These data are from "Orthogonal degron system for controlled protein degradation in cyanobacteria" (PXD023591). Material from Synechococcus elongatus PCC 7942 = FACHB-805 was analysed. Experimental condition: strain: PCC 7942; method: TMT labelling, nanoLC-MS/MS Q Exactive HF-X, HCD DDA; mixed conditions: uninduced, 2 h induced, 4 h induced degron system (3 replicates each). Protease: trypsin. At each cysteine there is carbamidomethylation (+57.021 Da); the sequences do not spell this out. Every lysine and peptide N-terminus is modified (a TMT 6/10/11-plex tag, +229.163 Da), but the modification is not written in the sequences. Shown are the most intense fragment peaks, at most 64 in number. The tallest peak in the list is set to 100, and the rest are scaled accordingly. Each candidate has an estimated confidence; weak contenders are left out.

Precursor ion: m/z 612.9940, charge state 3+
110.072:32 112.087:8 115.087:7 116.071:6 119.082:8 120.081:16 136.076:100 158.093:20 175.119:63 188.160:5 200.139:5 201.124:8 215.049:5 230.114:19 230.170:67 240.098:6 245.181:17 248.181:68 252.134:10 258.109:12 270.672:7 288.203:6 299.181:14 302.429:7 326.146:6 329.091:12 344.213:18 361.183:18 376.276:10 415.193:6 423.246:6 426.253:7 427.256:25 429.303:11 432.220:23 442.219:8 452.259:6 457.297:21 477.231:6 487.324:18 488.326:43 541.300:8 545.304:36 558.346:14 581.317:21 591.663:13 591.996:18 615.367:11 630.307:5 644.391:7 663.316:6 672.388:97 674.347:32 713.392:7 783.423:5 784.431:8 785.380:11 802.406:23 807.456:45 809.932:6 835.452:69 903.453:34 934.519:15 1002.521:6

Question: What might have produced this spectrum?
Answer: NITGGYVTQELAGER (high)

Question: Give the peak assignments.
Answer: 175.119 = y1 +R, 361.183 = y3 +GE, 432.220 = y4 +A, 545.304 = y5 +L, 674.347 = y6 +E, 802.406 = y7 +Q, 903.453 = y8 +T, 1002.521 = y9 +V, 344.213 = b1 +N, 457.297 = b2 +I, 558.346 = b3 +T, 615.367 = b4 +G, 672.388 = b5 +G, 835.452 = b6 +Y, 934.519 = b7 +V, 158.093 = y1-NH3, 415.193 = y4-NH3, 785.380 = y7-NH3, 429.303 = a2, 644.391 = a5, 807.456 = a6, 201.124 = int. VT, 230.114 = int. TQ, 240.098 = int. QE-H2O, 258.109 = int. QE, 112.087 = immonium R-NH3, 136.076 = immonium Y, 230.170 = whole tag